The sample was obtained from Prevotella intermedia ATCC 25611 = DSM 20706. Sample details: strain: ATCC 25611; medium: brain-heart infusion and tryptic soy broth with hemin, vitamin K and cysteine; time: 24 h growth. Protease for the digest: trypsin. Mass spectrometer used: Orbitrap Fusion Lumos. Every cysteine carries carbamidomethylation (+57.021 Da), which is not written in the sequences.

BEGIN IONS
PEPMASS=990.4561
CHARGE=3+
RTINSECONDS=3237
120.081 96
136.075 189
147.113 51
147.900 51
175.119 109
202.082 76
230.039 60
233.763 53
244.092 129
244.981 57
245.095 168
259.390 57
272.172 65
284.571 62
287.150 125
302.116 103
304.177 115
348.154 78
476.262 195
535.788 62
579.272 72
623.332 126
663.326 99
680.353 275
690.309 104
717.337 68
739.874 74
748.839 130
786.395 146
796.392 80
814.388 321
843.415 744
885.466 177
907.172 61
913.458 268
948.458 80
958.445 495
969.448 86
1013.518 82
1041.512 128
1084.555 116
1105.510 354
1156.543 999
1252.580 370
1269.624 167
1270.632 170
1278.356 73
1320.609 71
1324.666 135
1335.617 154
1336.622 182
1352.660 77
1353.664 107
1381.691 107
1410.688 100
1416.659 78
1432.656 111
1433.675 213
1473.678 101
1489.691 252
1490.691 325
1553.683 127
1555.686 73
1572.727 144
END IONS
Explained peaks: 1156.543 b9; 843.415 y7; 958.445 y8; 1252.580 y10; 1105.510 y9; 1490.691 y13-CH4SO M+1; 814.388 b6; 680.353 y6; 913.458 b7; 1489.691 y13-CH4SO; 476.262 y4; 136.075 Y immonium; 1336.622 y11-CH4SO M+1; 885.466 a7; 1270.632 b10 M+1; 245.095 int(PM(ox)); 1269.624 b10; 1335.617 y11-CH4SO; 786.395 a6; 748.839 y12++; 244.092 int(QD); 1041.512 b8; 1553.683 y13; 623.332 y5; 287.150 b2-NH3; 304.177 b2; 175.119 y1; 1353.664 b11-CH4SO M+1; 690.309 int(PSYVQD); 302.116 int(M(ox)GP); 1473.678 b12; 663.326 y6-NH3; 120.081 F immonium; 1013.518 a8; 1416.659 b11; 348.154 int(YPS); 1352.660 b11-CH4SO
Rank 1: FRYPSYVQDIM(ox)GPM(ox)FFDYGFGPFR
Reliability: high
Modified residues: oxidation on M11 and oxidation on M14; Error: +3.8 ppm; Share of listed intensity explained: 78%; Bond coverage: 16 of 23; Protein's organism: Prevotella intermedia; Observed mass: 2968.346 Da; Residues whose order the peaks leave open: F1-R2, Y3-Y6, P13-M14, G21-F23